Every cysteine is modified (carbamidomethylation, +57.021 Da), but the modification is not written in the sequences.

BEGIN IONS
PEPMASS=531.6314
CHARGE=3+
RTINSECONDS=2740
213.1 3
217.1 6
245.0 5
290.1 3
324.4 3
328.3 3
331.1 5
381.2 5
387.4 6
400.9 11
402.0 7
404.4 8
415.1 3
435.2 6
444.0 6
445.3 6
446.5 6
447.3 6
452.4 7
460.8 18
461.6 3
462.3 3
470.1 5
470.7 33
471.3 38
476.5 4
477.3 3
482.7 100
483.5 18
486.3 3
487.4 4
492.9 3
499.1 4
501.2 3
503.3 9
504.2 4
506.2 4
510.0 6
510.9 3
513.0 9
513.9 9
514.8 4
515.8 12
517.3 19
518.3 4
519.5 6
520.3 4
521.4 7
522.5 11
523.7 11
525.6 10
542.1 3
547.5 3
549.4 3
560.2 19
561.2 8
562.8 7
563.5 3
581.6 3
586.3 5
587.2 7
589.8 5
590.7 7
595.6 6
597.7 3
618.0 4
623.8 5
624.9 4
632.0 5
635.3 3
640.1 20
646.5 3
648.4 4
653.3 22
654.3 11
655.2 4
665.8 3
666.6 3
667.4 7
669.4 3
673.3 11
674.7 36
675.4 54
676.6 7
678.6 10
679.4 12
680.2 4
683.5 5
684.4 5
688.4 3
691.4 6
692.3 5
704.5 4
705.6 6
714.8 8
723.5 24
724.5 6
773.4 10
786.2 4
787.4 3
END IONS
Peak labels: 331.1 [y3 +PSK]; 503.3 [y5 +TA]; 560.2 [y6 +G]; 673.3 [y7 +I]; 470.7 [y10^2 +PGI]; 674.7 [y14^2]; 723.5 [y15^2 +P]; 482.7 [y15^3]; 245.0 [b2 +FP]; 415.1 [b4 +GL]; 653.3 [b6 +TH]; 404.4 [b8^2 +PG]; 460.8 [b9^2 +I]; 517.3 [b10^2 +I]; 525.6 [p-18^3]; 504.2 [y5 M+1]; 561.2 [y6 M+1]; 654.3 [b6 M+1]
Best match: FPGLTHPGIIGTAPSK [high]
Calculated mass: 1591.8722 Da; Explained intensity: 39%; Residues whose order the peaks leave open: G3-L4, T5-H6, P7-G8, T12-A13, P14-K16

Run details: Proteolytic enzyme: trypsin. Fragmentation: CID. The fragment scans are low resolution (about ±0.5 m/z).